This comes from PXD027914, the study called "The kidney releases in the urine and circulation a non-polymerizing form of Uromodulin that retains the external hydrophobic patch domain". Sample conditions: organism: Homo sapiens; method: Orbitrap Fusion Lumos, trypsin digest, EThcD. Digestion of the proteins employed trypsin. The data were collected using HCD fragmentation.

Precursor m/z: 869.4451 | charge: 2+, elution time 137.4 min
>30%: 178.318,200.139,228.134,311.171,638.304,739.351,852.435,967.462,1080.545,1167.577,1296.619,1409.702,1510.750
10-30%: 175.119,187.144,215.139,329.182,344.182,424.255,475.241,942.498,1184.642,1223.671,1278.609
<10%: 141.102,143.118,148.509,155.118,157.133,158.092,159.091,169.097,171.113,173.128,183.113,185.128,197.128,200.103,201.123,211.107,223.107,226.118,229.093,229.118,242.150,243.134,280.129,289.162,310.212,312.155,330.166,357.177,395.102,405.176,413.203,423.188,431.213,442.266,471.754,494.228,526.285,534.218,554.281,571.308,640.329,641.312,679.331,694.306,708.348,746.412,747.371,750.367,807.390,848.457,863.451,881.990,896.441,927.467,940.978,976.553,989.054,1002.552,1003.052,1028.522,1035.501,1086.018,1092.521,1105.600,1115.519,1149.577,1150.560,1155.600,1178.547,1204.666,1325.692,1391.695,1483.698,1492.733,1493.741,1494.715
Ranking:
1) NITLESLDLTYWNR (99%)
Modifications: none
Chemical formula: C78H120N20O25
Theoretical neutral mass: 1736.8733 Da
Error: +1.3 ppm
Share of listed intensity explained: 75%
Cleavages seen: 12 of 13
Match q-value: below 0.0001
Precursor neutral mass: 1736.876 Da
Residues the ladder does not order: N1-I2
Marked peaks: 175.12 y1+ | 289.16 y2+ | 475.24 y3+ | 638.30 y4+ | 739.35 y5+ | 852.44 y6+ | 967.46 y7+ | 1080.55 y8+ | 1167.58 y9+ | 1296.62 y10+ | 1409.70 y11+ | 1510.75 y12+ | 228.13 b2+ | 329.18 b3+ | 442.27 b4+ | 571.31 b5+ | 158.09 y1-NH3+ | 1149.58 y9-H2O+ | 1150.56 y9-NH3+ | 1278.61 y10-H2O+ | 1391.70 y11-H2O+ | 1492.73 y12-H2O+ | 747.37 y12-NH3++ | 211.11 b2-NH3+ | 311.17 b3-H2O+ | 312.16 b3-NH3+ | 424.26 b4-H2O+ | 554.28 b5-NH3+ | 640.33 b6-H2O+ | 641.31 b6-NH3+ | 200.14 a2+ | 173.13 internal-SL-CO | 183.11 internal-SL-H2O | 187.14 internal-IT-CO | 197.13 internal-IT-H2O | 201.12 internal-SL | 215.14 internal-IT | 229.12 internal-LD | 243.13 internal-LE | 330.17 internal-LES | 344.18 internal-TLE | 431.21 internal-TLES | 159.09 immonium W | 1493.74 y12-H2O+ isotope